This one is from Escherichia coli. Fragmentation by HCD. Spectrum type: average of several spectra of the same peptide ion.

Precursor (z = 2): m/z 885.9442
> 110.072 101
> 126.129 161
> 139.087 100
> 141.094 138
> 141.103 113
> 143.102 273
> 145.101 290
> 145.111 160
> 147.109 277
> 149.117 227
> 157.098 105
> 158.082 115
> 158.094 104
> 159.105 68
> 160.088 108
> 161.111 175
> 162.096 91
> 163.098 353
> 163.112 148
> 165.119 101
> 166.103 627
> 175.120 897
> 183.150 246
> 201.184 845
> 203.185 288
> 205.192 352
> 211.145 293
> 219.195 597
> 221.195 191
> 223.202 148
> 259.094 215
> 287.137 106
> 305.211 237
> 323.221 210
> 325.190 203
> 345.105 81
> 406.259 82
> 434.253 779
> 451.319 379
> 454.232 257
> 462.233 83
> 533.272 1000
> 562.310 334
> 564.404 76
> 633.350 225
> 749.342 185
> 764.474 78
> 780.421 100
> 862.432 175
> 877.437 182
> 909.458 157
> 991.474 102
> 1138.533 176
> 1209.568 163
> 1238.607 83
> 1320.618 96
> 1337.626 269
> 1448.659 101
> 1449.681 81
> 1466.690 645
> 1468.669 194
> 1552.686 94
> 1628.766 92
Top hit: [+304.2054]-EQAFELTDASAER
Confidence: 0.99
Lower-ranked matches: n/a
Modified residues: an iTRAQ 8-plex tag on the N-terminus; Elemental formula: C68[13C]7H119N20[15N]O28; Share of listed intensity explained: 38%; Protein's organism: Escherichia coli; Order not shown by the fragments: T7-D8, S10-E12
What each peak is: 175.12 -> y1, 462.23 -> y4, 533.27 -> y5, 749.34 -> y7, 862.43 -> y8, 991.47 -> y9, 1138.53 -> y10, 1209.57 -> y11, 1337.63 -> y12, 434.25 -> b1, 562.31 -> b2, 633.35 -> b3, 780.42 -> b4, 909.46 -> b5, 1238.61 -> b8, 158.09 -> y1-NH3, 287.14 -> y2-NH3, 1320.62 -> y12-NH3, 1449.68 -> b11-H2O, 406.26 -> a1, 877.44 -> parent-NH3²⁺, 305.21 -> cleaved tag